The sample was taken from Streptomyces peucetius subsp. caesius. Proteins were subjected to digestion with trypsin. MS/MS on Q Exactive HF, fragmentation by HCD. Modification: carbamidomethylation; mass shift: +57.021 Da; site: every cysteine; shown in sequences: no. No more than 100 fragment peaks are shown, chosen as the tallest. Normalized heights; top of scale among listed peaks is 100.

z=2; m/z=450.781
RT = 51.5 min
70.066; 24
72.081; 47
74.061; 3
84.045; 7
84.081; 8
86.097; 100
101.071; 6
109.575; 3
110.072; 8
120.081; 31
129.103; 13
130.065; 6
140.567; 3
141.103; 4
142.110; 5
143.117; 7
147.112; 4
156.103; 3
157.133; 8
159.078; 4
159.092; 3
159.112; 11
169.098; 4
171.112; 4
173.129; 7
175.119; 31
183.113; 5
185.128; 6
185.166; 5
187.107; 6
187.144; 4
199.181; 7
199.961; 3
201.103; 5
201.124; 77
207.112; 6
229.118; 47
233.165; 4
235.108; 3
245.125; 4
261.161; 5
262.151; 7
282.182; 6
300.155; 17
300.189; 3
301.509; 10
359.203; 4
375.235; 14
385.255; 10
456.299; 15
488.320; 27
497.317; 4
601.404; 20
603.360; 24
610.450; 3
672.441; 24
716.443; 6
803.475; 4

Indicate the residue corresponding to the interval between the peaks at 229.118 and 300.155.
It works out to 71.037, which fits alanine (A) (residue mass 71.037).

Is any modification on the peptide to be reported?
No, none to report.

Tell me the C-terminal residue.
Arginine, symbol R.

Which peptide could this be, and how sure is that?
DLALLISR
How sure: 99%

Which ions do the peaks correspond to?
86.097 immonium L/I, 157.133 internal LA-CO, 175.119 y1, 185.128 internal LA, 201.124 a2, 229.118 b2, 245.125 y2-NH3, 262.151 y2, 300.155 b3, 375.235 y3, 488.320 y4, 601.404 y5, 672.441 y6